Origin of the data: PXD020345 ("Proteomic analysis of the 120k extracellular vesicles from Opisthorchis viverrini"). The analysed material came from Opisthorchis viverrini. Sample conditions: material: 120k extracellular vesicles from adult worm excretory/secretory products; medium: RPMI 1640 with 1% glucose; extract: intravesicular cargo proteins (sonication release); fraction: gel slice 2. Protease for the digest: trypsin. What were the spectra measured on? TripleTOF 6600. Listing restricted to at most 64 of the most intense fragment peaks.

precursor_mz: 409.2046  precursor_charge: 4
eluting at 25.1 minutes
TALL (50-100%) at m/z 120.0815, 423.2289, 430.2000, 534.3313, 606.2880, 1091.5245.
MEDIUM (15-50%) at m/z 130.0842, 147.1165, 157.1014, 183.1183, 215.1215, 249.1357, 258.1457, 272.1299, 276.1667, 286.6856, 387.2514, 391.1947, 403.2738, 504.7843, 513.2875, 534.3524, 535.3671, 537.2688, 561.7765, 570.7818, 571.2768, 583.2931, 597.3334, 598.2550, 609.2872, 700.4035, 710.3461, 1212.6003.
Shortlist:
#1 GRDTIMHLTDAFEK | 0.99
Mods: none
Calculated mass: 1632.7930 Da
Precursor error: -2.3 ppm
Backbone bonds with an ion: 8 of 13
Order taken from the database: G1-T4, M6-L8
Peak labels:
  147.1165 y1
  276.1667 y2
  423.2289 y3
  609.2872 y5
  710.3461 y6
  1091.5245 y9
  430.2000 b4
  513.2875 b9^2
  570.7818 b10^2
  606.2880 b11^2
  130.0842 y1-17
  258.1457 y2-18
  537.2688 y9-18^2
  561.7765 b10-18^2
  120.0815 F immonium